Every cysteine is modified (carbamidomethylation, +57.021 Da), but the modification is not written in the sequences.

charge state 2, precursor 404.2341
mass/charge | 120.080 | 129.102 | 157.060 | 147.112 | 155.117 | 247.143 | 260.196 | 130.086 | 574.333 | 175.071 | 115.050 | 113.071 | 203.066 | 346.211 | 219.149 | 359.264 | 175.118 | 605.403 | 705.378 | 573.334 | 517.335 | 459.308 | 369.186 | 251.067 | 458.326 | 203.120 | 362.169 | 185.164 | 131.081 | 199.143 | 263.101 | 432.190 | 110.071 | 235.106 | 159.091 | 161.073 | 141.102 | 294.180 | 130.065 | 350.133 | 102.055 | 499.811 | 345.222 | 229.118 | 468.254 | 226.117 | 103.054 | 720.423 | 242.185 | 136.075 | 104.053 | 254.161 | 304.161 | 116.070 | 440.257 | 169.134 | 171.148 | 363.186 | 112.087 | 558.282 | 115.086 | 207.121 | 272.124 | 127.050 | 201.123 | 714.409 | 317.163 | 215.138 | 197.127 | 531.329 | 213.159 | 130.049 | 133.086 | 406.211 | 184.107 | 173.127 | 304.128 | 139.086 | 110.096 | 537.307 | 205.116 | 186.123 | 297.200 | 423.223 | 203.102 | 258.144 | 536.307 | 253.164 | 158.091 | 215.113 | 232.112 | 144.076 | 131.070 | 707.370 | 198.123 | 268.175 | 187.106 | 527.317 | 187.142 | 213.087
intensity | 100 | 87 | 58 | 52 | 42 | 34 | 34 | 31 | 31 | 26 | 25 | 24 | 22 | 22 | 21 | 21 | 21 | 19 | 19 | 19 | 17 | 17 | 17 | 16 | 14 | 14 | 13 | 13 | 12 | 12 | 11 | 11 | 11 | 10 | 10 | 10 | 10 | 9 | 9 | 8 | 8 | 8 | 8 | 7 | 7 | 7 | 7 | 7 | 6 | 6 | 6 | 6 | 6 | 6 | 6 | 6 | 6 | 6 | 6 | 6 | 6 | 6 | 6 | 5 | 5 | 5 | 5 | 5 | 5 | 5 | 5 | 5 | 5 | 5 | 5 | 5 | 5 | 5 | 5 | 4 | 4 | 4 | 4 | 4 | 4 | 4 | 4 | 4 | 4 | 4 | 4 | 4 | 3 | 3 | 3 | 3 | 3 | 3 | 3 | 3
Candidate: SDFVVIK [99%]
Modifications: none
Molecular formula: C38H62N8O11
Error: -0.2 ppm
Bonds covered: 6 of 6
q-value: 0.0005
From protein: Transcription attenuation protein MtrB (mtrB, P19466)
Position in protein: 7-13
Neutral mass: 806.454 Da
Peptide ends: one end was not made by the enzyme
Residues the ladder does not order: none
Peak assignments:
| m/z | ion |
|---|---|
| 120.080 | immonium F |
| 129.102 | y1-H2O+ |
| 130.086 | y1-NH3+ |
| 147.112 | y1+ |
| 175.071 | a2+ |
| 203.066 | b2+ |
| 242.185 | y2-H2O+ |
| 260.196 | y2+ |
| 346.211 | int FVV |
| 350.133 | b3+ |
| 359.264 | y3+ |
| 362.169 | int DFV |
| 605.403 | y5+ |
| 720.423 | y6+ |

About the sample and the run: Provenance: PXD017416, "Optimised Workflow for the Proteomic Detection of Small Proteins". Material from Bacillus subtilis subsp. subtilis str. 168 was analysed. The digestion used trypsin. Fragmentation by HCD.